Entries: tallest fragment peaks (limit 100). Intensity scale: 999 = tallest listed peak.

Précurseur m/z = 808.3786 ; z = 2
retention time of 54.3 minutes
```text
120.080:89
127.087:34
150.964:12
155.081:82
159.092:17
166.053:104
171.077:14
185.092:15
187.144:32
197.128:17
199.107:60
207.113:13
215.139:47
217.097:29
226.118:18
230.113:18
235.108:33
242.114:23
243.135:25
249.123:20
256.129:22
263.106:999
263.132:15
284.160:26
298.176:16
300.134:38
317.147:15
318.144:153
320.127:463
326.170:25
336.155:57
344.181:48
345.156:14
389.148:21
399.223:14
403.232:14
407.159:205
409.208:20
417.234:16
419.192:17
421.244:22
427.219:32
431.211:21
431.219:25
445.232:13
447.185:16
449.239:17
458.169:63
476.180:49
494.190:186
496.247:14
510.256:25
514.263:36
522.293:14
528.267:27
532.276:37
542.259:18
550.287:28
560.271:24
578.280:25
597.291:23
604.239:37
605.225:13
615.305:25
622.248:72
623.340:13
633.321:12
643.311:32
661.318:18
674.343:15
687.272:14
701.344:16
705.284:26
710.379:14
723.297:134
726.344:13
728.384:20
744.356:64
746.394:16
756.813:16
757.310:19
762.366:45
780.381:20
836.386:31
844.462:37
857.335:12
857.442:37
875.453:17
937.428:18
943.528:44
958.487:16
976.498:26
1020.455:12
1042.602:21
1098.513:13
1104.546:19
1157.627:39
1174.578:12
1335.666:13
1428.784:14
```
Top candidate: FSTLETTLTQSSGPM(+15.99)
Probability: 99%
Modified residues: oxidation on M15 | Calculated monoisotopic mass: 1614.7447 Da | Cleavages seen: 13 of 14 | Termini: one end was not made by the enzyme
Ions assigned: 263.106 y2+, 320.127 y3+, 407.159 y4+, 494.190 y5+, 318.144 b3-H2O+, 723.297 y7+, 166.053 y1+, 120.080 imm F, 155.081 internal GP, 622.248 y6+, 199.107 y2-CH4SO+, 336.155 b3+, 476.180 y5-H2O+, 344.181 internal TLE, 215.139 internal TL, 762.366 b7-H2O+, 604.239 y6-H2O+, 127.087 internal GP-CO, 235.108 b2+, 187.144 internal TL-CO, 836.386 y8+, 217.097 b2-H2O+, 550.287 a5+, 705.284 y7-H2O+, 976.498 b9-H2O+, 243.135 internal LE, 578.280 b5+, 326.170 internal TLE-H2O, 560.271 b5-H2O+, 242.114 internal SGP, 256.129 y3-CH4SO+, 421.244 a4+, 389.148 y4-H2O+, 431.211 internal STLE, 780.381 b7+, 1104.546 b10-H2O+, 937.428 y9+, 661.318 b6-H2O+, 230.113 internal TQ, 449.239 b4+, 197.128 internal TL-H2O, 875.453 b8-H2O+, 417.234 internal TTLT, 317.147 internal TQS, 445.232 internal TLET, 207.113 a2+, 605.225 y6-NH3+

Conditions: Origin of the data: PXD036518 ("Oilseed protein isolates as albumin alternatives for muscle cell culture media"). Alkaline extraction (pH 12.5), acid precipitation (pH 4.5), resolubilization at pH 7.2, 3 kDa ultrafiltration; DTT/IAA, S-trap trypsin digestion; nanoLC C18 100-min gradient, Orbitrap Exploris 480 DDA. Recorded for this sample: organism: Brassica napus; material: rapeseed protein isolate; extract: alkaline extraction, acid precipitation, soluble at pH 7.2, ultrafiltration 3 kDa. The sample was digested using trypsin. Fragmentation: HCD; instrument: Orbitrap Exploris 480.